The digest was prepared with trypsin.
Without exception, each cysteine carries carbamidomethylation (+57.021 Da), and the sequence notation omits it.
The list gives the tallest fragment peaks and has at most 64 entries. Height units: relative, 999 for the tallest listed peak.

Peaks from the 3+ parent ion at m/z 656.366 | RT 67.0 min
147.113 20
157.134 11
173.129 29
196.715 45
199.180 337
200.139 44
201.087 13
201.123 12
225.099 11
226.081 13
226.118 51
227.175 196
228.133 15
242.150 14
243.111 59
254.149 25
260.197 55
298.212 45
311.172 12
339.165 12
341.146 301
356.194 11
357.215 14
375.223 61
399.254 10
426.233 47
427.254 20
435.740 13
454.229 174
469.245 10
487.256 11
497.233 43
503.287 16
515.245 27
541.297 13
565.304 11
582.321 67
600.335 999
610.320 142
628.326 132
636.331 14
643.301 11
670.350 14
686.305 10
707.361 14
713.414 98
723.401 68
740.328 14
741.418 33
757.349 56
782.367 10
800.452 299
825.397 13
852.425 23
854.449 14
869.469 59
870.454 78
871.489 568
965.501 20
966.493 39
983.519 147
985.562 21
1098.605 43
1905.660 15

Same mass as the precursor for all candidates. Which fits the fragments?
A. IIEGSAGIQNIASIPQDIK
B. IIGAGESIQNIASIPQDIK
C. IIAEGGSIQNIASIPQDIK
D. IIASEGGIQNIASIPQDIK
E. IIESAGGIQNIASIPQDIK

Answer: C
b and y ions matched in the spectrum: 15 for A, 16 for B, 18 for C, 16 for D and 15 for E.

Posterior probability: 0.99
Fragment matches:
ion	m/z
y(1)	147.113
internal-SI-CO	173.129
a(2)	199.180
internal-NI-CO	200.139
internal-AE	201.087
internal-SI	201.123
internal-PQ	226.118
b(2)	227.175
internal-NI	228.133
internal-IQ	242.150
internal-QN	243.111
y(2)	260.197
b(3)	298.212
internal-PQD	341.146
internal-IQN	356.194
y(6)(2+)	357.215
y(3)	375.223
internal-SIPQ	426.233
b(4)	427.254
internal-IPQD	454.229
y(4)	503.287
b(6)	541.297
y(5)-H2O	582.321
y(5)	600.335
b(7)-H2O	610.320
b(7)	628.326
y(6)	713.414
b(8)-H2O	723.401
b(8)	741.418
y(7)	800.452
b(9)	869.469
y(8)	871.489
b(10)-H2O	965.501
b(10)-NH3	966.493
b(10)	983.519
y(10)	1098.605